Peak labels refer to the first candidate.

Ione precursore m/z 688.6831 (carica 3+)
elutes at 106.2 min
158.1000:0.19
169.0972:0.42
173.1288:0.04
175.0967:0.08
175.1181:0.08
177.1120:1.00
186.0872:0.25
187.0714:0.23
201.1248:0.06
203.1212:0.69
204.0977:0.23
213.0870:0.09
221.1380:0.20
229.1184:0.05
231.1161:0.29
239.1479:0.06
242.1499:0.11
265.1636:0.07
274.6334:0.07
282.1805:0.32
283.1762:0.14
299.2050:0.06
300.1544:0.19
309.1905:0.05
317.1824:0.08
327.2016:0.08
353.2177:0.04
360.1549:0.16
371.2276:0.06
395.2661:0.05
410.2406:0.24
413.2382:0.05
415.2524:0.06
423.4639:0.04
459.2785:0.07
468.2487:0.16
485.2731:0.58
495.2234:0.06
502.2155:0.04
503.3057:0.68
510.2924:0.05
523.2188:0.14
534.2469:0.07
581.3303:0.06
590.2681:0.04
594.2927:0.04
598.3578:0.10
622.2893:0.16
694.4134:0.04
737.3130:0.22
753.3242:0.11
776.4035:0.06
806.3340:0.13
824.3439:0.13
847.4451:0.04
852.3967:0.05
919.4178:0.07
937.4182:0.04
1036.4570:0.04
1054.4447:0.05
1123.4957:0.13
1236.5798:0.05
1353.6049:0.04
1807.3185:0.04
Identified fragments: 204.0977 y2 +QG, 317.1824 y3 +L, 485.2731 y5 +PA, 598.3578 y6 +L, 231.1161 b2 +MV, 590.2681 b5 +PDF, 753.3242 b6 +Y, 852.3967 b7 +V, 1054.4447 b9 +DS, 1353.6049 b12 +IAD, 186.0872 y2-H2O, 187.0714 y2-NH3, 300.1544 y3-NH3, 468.2487 y5-NH3, 581.3303 y6-NH3, 694.4134 y7-NH3, 1036.4570 b9-H2O, 203.1212 a2, 282.1805 internal LPA, 360.1549 internal PDF, 395.2661 internal LLPA, 410.2406 internal PALQ, 413.2382 internal IADL, 523.2188 internal PDFY, 622.2893 internal PDFYV, 737.3130 internal PDFYVD
Shortlist:
* MVPDFYVDSIADLLPALQG: 99%
Modified residues: none
Formula: C95H146N20O29S
Calculated monoisotopic mass: 2063.0285 Da
Mass error: -0.5 ppm
Share of listed intensity explained: 49%
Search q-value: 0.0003
Protein: Glycerol-3-phosphate phosphatase (PGP, A6NDG6)
Observed mass: 2063.027 Da

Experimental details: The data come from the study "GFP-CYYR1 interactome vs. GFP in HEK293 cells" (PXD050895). The origin of the sample is Homo sapiens. The sample: strain: HEK293; material: cell lysate; extract: GFP-Trap affinity pull-down. Enzymatic digestion was performed using trypsin. Recorded with HCD fragmentation (instrument: Q Exactive HF-X).